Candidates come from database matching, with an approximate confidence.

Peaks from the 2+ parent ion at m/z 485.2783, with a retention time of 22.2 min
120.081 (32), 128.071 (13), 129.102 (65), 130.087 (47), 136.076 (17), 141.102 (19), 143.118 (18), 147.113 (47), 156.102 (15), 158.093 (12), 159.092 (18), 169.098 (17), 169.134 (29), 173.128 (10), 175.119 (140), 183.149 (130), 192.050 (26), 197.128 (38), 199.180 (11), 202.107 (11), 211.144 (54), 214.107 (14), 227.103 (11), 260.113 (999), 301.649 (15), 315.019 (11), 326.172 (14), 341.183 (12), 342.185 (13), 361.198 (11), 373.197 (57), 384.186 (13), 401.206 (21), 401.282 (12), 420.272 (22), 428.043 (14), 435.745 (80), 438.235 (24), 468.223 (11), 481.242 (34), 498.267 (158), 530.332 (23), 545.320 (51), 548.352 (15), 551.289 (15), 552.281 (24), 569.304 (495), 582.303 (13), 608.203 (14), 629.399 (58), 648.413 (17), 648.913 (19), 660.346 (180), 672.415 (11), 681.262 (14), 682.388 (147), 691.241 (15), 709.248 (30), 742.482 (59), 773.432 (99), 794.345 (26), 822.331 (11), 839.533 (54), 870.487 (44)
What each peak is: 158.093 y1-NH3, 159.092 imm W, 169.134 a2, 175.119 y1, 197.128 b2, 361.198 y2, 435.745 y7++, 545.320 y4, 660.346 y5, 773.432 y6, 870.487 y7
Proposed peptide: VPIDALWR (99%)
Modified residues: none | Chemical formula: C46H72N12O11 | Monoisotopic mass: 968.5444 Da | Error: -2.4 ppm | Backbone bonds with an ion: 6 of 7 | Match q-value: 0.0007

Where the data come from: Proteins were digested with trypsin. Mass spectrometer Q Exactive HF, fragmentation HCD.